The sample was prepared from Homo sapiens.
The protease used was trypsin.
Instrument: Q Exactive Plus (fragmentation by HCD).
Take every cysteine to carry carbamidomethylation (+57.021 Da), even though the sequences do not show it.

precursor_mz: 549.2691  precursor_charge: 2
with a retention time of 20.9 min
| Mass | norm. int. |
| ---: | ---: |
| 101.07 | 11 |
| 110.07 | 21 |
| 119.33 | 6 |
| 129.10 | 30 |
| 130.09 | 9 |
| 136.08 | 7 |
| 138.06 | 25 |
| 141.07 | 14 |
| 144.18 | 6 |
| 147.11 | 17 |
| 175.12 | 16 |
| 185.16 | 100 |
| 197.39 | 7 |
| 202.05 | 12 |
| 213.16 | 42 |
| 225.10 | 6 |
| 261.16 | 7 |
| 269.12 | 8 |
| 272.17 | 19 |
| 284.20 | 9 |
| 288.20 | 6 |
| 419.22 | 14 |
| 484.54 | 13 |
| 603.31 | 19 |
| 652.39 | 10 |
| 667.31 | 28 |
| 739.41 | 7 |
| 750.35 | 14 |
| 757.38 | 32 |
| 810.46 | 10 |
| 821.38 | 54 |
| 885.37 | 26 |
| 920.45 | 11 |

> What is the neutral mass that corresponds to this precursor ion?
Result 1096.524 Da; calc: (m/z − 1.00728) × 2.

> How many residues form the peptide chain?
Number of residues: 11.

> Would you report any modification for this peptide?
Yes. To be listed: oxidation on M4 and oxidation on M6.

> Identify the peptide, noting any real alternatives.
LVAM(ox)TM(ox)GSGAK
Match confidence: 99%

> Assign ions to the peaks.
185.16: a2, 821.38: y9-CH4SO, 213.16: b2, 129.10: y1-H2O, 667.31: y7, 885.37: y9, 603.31: y7-CH4SO, 147.11: y1, 419.22: y5, 750.35: y8-CH4SO, 920.45: y10-CH4SO, 130.09: y1-NH3, 284.20: b3